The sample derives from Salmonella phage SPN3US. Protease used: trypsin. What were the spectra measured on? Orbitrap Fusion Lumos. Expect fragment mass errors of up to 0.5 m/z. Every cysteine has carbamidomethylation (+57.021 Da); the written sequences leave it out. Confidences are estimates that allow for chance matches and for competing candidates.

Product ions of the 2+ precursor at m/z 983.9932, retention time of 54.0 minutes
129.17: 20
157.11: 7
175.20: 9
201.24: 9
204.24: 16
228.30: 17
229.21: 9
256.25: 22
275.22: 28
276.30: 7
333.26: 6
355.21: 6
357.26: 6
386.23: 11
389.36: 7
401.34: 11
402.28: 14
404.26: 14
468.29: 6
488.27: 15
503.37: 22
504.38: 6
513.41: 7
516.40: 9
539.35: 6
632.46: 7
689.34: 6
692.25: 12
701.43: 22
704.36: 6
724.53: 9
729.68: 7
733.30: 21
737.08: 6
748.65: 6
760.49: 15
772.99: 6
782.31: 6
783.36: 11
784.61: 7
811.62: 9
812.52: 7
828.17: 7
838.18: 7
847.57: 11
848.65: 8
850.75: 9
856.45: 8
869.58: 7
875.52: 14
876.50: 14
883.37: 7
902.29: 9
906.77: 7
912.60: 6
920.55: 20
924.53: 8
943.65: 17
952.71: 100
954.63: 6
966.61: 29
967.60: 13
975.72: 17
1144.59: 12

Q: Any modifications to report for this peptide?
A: Yes, this peptide has oxidation on M5.

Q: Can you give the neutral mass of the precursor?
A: The value is 1965.972 Da, the product of (m/z − 1.00728) and 2.

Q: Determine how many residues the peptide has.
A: Number of residues: 17.

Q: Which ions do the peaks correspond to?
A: a1 or y1-H2O 129.17; y2 204.24; a2 228.30; b2 256.25; y3 275.22; y4-H2O 386.23; y4 404.26; a4 488.27; y5 503.37; y5 M+1 504.38; b4 516.40; y6 632.46; y7 760.49; a7 847.57; y15++ 856.45; y8 or b7 875.52

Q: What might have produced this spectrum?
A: RVPYM(+15.99)LVCGDKEVEAGK
Estimated probability: 0.99
Runners-up: none in contention